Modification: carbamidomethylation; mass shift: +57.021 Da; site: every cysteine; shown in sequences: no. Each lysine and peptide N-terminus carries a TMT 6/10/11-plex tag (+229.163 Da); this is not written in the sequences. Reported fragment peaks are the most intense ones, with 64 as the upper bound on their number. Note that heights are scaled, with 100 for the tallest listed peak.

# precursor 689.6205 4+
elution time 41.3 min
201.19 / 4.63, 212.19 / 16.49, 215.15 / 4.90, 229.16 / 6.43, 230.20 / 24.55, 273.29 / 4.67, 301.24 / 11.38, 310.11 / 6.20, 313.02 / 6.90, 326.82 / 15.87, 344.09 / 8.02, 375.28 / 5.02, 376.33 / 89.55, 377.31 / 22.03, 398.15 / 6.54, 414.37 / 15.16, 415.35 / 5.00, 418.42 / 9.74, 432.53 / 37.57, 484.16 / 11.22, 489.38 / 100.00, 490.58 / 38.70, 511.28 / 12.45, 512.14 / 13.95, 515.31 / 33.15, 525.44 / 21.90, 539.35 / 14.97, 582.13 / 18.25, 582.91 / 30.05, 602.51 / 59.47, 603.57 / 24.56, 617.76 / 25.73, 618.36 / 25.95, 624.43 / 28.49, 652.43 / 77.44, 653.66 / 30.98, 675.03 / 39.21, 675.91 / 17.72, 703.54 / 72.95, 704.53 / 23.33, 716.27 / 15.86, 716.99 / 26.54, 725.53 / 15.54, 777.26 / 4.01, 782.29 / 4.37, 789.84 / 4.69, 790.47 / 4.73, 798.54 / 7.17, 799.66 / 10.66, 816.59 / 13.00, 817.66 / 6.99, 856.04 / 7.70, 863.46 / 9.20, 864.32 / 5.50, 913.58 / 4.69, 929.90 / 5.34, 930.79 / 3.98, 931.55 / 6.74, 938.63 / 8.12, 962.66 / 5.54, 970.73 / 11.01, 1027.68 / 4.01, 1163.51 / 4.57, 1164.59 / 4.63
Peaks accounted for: y1 at 376.33, y2 at 489.38, y3 at 602.51, y4 at 703.54, y5 at 816.59, y6 at 931.55, b1 at 301.24, b2 at 414.37, b3 at 515.31, b4 at 652.43, b4++ at 326.82, b5++ at 375.28, b6 at 863.46, b6++ at 432.53, b7++ at 525.44, b8 at 1163.51, b9++ at 617.76, b10++ at 675.03, b11++ at 725.53, b13++ at 856.04, b15++ at 970.73, y5-H2O at 798.54, y7-H2O at 1027.68, a1 at 273.29, a4 at 624.43, y1 isotope at 377.31, b2 isotope at 415.35, y3 isotope at 603.57, y5 isotope at 817.66, b6 isotope at 864.32
Likeliest peptide: AITHPNWNANTM[Oxidation]NNDLTLLK [near certain]
Modified residues: oxidation on M12; Molecular formula: C115[13C]8H197N31[15N]2O36S; Theoretical neutral mass: 2754.4529 Da; Matched intensity: 64%; Backbone bonds with an ion: 18 of 19; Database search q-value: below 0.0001; Source protein: Chymopasin (Ctrl, Q9ER05); Protein's organism: Mus musculus; Neutral mass: 2754.453 Da; Order not fixed by the main ion series: M12-N13

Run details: The origin of the sample is Mus musculus. The digestion used trypsin. Tandem mass spectra were obtained on Orbitrap Eclipse. Expect fragment mass errors of up to 0.5 m/z.